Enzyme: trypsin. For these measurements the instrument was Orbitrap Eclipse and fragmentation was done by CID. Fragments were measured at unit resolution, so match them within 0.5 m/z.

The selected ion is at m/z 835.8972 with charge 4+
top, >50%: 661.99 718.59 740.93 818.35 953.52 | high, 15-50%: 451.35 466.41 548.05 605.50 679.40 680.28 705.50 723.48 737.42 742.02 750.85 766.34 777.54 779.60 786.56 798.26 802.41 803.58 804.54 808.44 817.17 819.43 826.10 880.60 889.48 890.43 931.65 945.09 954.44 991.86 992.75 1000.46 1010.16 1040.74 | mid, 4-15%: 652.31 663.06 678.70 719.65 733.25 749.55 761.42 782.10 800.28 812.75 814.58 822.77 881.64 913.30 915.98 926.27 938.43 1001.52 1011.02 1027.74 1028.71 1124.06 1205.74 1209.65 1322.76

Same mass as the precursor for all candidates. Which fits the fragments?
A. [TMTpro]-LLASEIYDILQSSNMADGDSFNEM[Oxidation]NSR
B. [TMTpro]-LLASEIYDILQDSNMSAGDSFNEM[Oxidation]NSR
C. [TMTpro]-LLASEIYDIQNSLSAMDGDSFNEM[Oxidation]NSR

Answer A: [TMTpro]-LLASEIYDILQSSNMADGDSFNEM[Oxidation]NSR. Counting the matched b and y ions gives 15 for A, 13 for B and 11 for C.

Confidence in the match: 99%
Peak annotations: 466.41 [b6++], 652.31 [y5+], 718.59 [b10++], 766.34 [y6+], 802.41 [y14++], 818.35 [b5+], 819.43 [b5+ M+1], 889.48 [y16++], 913.30 [y7+], 931.65 [b6+], 953.52 [y17++], 1000.46 [y8+], 1001.52 [y8+ M+1], 1010.16 [y18++], 1027.74 [b16++], 1124.06 [y20++], 1205.74 [y21++ or b20-H2O++], 1209.65 [b8+], 1322.76 [b9+]